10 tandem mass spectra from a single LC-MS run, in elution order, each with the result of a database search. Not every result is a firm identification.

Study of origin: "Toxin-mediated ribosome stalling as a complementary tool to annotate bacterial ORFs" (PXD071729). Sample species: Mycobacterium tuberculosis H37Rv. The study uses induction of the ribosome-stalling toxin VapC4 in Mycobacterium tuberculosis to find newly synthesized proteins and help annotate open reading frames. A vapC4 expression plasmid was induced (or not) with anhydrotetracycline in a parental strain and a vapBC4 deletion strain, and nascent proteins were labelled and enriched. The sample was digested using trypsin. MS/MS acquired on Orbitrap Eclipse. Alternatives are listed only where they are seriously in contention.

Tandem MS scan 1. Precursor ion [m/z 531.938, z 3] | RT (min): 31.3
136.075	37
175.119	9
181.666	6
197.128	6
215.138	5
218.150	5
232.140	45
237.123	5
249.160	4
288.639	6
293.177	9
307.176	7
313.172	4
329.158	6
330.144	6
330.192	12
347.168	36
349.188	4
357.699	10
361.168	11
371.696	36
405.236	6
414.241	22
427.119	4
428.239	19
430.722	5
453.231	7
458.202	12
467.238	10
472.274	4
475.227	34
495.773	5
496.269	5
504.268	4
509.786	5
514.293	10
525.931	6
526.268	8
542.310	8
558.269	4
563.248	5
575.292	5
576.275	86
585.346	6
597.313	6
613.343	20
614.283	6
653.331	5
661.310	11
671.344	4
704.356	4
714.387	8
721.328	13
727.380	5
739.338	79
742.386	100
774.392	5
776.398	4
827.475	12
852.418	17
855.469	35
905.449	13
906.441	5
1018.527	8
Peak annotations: 175.119 y1+, 232.140 y2+, 347.168 y3+, 475.227 y4+, 576.275 y5+, 288.639 y5++, 739.338 y6+, 852.418 y7+, 542.310 b5+, 613.343 b6+, 307.176 b6++, 742.386 b7+, 371.696 b7++, 855.469 b8+, 428.239 b8++, 1018.527 b9+, 329.158 y3-H2O+, 330.144 y3-NH3+, 458.202 y4-NH3+, 558.269 y5-H2O+, 721.328 y6-H2O+, 361.168 y6-H2O++, 585.346 a6+, 714.387 a7+, 827.475 a8+, 525.931 precursor-H2O+++, 526.268 precursor-NH3+++, 136.075 imm. Y
ID: KRGEAAEIYTQN[+0.9840]GR (99%)
PTMs: deamidation on N12
Calculated mass: 1592.7907 Da
Species: Mycobacterium tuberculosis

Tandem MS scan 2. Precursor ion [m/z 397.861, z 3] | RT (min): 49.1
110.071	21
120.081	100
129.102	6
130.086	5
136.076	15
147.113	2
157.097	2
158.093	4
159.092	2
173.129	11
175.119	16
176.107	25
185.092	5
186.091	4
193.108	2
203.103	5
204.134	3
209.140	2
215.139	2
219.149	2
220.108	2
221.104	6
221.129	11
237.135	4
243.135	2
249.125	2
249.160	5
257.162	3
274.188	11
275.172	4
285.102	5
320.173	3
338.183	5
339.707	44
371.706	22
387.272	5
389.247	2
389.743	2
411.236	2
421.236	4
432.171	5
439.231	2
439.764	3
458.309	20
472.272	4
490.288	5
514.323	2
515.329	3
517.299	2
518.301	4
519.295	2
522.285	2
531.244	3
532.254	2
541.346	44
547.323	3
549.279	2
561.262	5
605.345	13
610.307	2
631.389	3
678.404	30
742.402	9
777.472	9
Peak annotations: 175.119 y1+, 274.188 y2+, 561.262 y5+, 285.102 b2+, 432.171 b3+, 531.244 b4+, 158.093 y1-NH3+, 257.162 y2-NH3+, 221.104 b2-CH4SO+, 110.071 imm. H, 120.081 imm. F
ID: M[+15.9949]HFVVGDDVR picked at isotope +1 (60%)

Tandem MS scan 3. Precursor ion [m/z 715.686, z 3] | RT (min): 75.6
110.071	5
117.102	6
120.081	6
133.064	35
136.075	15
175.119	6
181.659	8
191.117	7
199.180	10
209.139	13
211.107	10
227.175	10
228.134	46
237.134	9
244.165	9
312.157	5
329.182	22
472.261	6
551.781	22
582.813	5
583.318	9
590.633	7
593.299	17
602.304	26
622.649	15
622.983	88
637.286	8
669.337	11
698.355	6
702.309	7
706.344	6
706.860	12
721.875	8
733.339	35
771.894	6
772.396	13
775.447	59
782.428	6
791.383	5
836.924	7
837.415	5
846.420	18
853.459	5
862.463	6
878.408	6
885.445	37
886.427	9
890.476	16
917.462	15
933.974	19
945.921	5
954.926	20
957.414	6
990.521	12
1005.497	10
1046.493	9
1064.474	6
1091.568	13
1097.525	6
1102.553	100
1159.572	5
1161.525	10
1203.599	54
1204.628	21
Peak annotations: none made
ID: no reliable match

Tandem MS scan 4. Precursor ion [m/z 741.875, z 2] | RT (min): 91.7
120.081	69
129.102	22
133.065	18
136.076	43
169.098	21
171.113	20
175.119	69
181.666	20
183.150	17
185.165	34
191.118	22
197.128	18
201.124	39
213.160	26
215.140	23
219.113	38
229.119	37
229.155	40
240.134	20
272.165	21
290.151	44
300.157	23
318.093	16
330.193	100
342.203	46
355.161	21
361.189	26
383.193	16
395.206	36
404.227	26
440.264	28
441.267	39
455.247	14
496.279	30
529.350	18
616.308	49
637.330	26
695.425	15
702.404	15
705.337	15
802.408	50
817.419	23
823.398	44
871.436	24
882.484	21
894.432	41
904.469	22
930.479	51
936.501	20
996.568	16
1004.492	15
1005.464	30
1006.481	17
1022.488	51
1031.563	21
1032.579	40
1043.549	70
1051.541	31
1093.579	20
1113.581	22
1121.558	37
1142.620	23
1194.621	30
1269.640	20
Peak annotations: 175.119 y1+, 395.206 y3+, 823.398 y7+, 894.432 y8+, 1022.488 y9+, 1121.558 y10+, 219.113 b2+, 290.151 b3+, 361.189 b4+, 1004.492 y9-H2O+, 1005.464 y9-NH3+, 191.118 a2+, 120.081 imm. F, 136.076 imm. Y
ID: FAAAVQAALEDGYR picked at isotope +1 (99%)
PTMs: none
Calculated mass: 1480.7310 Da
Species: Mycobacterium tuberculosis

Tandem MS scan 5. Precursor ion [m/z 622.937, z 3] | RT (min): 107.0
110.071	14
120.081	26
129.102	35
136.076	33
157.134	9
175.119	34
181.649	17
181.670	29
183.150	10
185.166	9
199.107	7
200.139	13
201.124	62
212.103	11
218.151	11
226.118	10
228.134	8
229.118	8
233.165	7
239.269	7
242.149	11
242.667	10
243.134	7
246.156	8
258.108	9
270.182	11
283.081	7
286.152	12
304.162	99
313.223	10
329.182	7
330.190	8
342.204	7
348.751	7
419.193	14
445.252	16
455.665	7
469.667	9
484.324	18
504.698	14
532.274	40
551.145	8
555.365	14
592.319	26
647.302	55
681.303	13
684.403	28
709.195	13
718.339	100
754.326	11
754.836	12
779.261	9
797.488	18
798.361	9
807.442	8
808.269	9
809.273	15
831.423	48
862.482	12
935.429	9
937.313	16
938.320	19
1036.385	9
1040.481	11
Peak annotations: 175.119 y1+, 304.162 y2+, 419.193 y3+, 532.274 y4+, 647.302 y5+, 718.339 y6+, 831.423 y7+, 229.118 b2+, 808.269 b7+, 937.313 b8+, 1036.385 b9+, 286.152 y2-H2O+, 201.124 a2+, 200.139 internal NI-CO, 212.103 internal PN, 228.134 internal NI, 342.204 internal EVL, 938.320 b8+ isotope
ID: DIPNISDEVLADLDER with an iron(III) ion in place of three protons (+52.911 Da) (unlocalised) (90%)
Species: Mycobacterium tuberculosis

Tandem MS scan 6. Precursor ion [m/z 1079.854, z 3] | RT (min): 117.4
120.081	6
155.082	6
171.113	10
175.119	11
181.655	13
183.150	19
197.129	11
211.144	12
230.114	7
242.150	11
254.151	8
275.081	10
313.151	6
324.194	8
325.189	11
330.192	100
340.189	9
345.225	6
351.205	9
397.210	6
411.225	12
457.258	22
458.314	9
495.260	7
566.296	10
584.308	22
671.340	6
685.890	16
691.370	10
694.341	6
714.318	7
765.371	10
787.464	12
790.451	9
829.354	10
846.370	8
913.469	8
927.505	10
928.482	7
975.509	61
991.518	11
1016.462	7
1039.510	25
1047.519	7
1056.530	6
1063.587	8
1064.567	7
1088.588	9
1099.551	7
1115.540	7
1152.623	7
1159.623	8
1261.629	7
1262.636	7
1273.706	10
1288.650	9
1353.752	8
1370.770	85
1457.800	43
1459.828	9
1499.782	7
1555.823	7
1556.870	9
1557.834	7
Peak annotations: 975.509 y8+, 1088.588 y9+, 1159.623 y10+, 1047.519 y19++, 171.113 b2+, 242.150 b3+, 1288.650 y11-H2O+
ID: GLAAAADGAAVGC[+57.0215]GHAGDGNVHM[+15.9949]AIAC[+57.0215]KDPEKK picked at isotope +2 (55%)

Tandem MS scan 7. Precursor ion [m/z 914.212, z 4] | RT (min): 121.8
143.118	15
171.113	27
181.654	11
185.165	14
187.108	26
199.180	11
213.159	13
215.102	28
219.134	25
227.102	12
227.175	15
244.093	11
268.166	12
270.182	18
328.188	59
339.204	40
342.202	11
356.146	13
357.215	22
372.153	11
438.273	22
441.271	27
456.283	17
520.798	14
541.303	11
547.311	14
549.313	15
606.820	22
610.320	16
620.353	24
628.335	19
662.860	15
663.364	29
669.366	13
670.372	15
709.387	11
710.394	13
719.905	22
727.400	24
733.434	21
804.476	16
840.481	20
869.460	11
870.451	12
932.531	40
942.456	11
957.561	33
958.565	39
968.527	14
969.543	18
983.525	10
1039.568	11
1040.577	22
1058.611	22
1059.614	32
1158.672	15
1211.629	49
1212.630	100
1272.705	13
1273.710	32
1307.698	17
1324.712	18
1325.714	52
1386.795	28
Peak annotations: 549.313 y4+, 620.353 y5+, 733.434 y6+, 804.476 y7+, 932.531 y9+
ID: SWPNQTEITVPGVHFVQEDSPEEIGAAIAQFVR picked at isotope +2 (60%)

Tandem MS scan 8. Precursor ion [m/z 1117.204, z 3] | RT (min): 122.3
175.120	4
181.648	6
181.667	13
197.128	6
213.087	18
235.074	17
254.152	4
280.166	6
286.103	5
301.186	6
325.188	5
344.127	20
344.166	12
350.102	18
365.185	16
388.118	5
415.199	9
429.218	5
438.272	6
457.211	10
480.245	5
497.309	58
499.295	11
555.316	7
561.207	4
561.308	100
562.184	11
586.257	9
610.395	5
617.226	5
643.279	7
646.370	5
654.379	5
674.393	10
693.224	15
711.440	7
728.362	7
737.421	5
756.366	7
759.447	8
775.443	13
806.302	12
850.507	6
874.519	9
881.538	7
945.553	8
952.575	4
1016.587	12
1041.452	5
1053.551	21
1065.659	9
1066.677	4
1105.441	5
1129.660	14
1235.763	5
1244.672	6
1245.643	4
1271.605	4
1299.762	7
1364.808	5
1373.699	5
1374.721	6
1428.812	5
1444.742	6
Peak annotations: 175.120 y1+, 499.295 y5+, 646.370 y6+, 759.447 y7+, 1244.672 y12+, 1373.699 y13+, 1444.742 y14+
ID: IC[+57.0215]MDQFM[+15.9949]VDLGPGPLDVAEGDEAILFGPGIR picked at isotope +1 (30%); or IC[+57.0215]M[+15.9949]DQFMVDLGPGPLDVAEGDEAILFGPGIR picked at isotope +1 (30%)

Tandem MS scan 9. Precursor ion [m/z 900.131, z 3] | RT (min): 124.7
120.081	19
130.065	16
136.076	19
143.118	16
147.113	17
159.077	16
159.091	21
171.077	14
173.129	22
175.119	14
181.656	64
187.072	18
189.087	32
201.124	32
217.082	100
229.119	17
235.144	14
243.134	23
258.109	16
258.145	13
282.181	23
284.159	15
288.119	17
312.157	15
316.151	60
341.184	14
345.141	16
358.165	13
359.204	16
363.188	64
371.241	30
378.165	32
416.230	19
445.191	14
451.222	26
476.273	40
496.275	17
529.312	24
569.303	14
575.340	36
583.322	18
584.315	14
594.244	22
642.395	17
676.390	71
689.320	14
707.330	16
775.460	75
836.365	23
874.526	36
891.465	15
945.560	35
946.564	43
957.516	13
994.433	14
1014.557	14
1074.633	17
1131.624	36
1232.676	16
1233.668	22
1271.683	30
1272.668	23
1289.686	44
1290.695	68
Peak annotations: 147.113 y1+, 363.188 y3+, 476.273 y4+, 575.340 y5+, 676.390 y6+, 775.460 y7+, 874.526 y8+, 945.560 y9+, 1131.624 y11+, 1232.676 y12+, 1289.686 y13+, 217.082 b2+, 316.151 b3+, 594.244 b5+, 707.330 b6+, 836.365 b7+, 994.433 b9+, 258.145 y2-H2O+, 1271.683 y13-H2O+, 1272.668 y13-NH3+, 689.320 b6-H2O+, 189.087 a2+, 159.077 internal SA, 173.129 internal SL-CO, 187.072 internal GE, 201.124 internal SL, 229.119 internal DL, 243.134 internal LE, 258.109 internal GEA, 288.119 internal ESA, 345.141 internal GTGE, 378.165 internal DVY, 445.191 internal DLES, 136.076 imm. Y, 946.564 y9+ isotope, 1290.695 y13+ isotope
ID: TDVYDLESALTSLGTGEAVVTVLSEK picked at isotope +1 (99%)
PTMs: none
Calculated mass: 2696.3644 Da
Species: Mycobacterium tuberculosis

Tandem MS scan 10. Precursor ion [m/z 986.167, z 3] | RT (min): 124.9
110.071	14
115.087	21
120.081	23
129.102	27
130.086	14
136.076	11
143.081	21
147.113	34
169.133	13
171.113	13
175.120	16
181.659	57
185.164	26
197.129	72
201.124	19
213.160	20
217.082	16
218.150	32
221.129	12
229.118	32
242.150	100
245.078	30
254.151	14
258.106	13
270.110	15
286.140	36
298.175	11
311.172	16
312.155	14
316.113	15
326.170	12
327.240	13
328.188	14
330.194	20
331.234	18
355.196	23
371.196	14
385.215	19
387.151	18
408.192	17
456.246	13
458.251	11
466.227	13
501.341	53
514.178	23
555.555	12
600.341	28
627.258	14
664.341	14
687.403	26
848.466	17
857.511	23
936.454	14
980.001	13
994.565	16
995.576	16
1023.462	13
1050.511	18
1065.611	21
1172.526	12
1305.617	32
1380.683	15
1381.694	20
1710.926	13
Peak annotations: 147.113 y1+, 218.150 y2+, 331.234 y3+, 501.341 y5+, 687.403 y7+, 857.511 y9+, 994.565 y10+, 1065.611 y11+, 143.081 b2+, 242.150 b3+, 129.102 y1-H2O+, 130.086 y1-NH3+, 201.124 y2-NH3+, 115.087 a2+, 286.140 internal VAN[+0.9840], 316.113 internal EEG, 328.188 internal VID, 387.151 internal DEAA, 110.071 imm. H, 120.081 imm. F, 995.576 y10+ isotope
ID: AAVIDEEGTLTFSELDEAAHAVAN[+0.9840]GLLAK (90%)
PTMs: deamidation on N24
Calculated mass: 2955.4713 Da
Species: Mycobacterium tuberculosis